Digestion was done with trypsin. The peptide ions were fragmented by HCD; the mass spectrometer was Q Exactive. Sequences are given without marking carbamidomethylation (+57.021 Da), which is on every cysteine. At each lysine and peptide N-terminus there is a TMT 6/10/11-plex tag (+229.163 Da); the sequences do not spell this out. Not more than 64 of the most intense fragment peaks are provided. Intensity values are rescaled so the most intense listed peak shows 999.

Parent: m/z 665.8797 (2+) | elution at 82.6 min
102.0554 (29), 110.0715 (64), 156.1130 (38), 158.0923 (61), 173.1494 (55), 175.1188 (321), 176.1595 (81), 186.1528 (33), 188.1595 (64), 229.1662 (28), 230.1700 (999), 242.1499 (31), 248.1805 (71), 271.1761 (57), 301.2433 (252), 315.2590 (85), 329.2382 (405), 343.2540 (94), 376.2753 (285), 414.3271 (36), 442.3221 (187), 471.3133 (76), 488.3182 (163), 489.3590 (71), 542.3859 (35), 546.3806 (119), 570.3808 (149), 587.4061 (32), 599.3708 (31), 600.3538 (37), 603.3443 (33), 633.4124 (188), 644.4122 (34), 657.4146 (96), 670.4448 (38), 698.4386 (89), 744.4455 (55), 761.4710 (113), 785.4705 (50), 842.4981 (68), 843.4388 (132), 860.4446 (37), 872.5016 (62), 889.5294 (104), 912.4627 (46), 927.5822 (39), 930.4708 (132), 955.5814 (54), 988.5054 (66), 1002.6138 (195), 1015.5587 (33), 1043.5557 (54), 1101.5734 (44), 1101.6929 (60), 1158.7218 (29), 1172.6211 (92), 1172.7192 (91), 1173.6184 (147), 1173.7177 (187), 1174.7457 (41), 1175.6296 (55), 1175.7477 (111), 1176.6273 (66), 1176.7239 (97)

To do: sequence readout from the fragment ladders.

Neutral precursor mass: 1329.745 Da, from m/z 665.8797 at charge 2+.

y ladder, read from the C-terminal end, beginning with water plus a proton (19.018):
y1 175.1188: +156.1010 = R
y ion 488.3182: +313.1994 = unidentified residues
y ion 860.4446: +372.1264 = unidentified residues
y ion 988.5054: +128.0608 = Q
Subtract the last y ion from the whole peptide (MH+): 342.25 = L/I with the terminal +229.16

Stepping through the b ions from the N-terminus, beginning from a proton (1.007):
b1 343.2540: +342.2467 = L/I with the terminal +229.16
b2 471.3133: +128.0593 = Q
b3 600.3538: +129.0405 = E
b5 843.4388: +243.0850 = tentatively D + Q, or E + N, or G + W, order unknown
b6 930.4708: +87.0320 = S
b7 1043.5557: +113.0849 = L/I
The whole peptide (MH+ - H2O) lies 269.19 above the last b ion, matching tentatively L/I + R, order unknown

Joining the ladders at b 1043.5557 and y 175.1188: 113.08 = L/I

What the steps support is LQE<243.0850>SLLR; they leave the rest open. Each L may be isoleucine.

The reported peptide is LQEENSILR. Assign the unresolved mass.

- EN: calculated 243.086, observed 243.0850
The peptide's calculated mass is 1329.746 Da.

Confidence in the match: firm, 99%
Fragment matches:
mz,ion
102.0554,imm E
158.0923,y1-NH3
175.1188,y1
230.1700,cleaved tag
271.1761,y2-NH3
315.2590,a1
343.2540,b1
471.3133,b2
488.3182,y4
600.3538,b3
843.4388,b5
860.4446,y7
912.4627,b6-H2O
930.4708,b6
988.5054,y8
1015.5587,a7
1043.5557,b7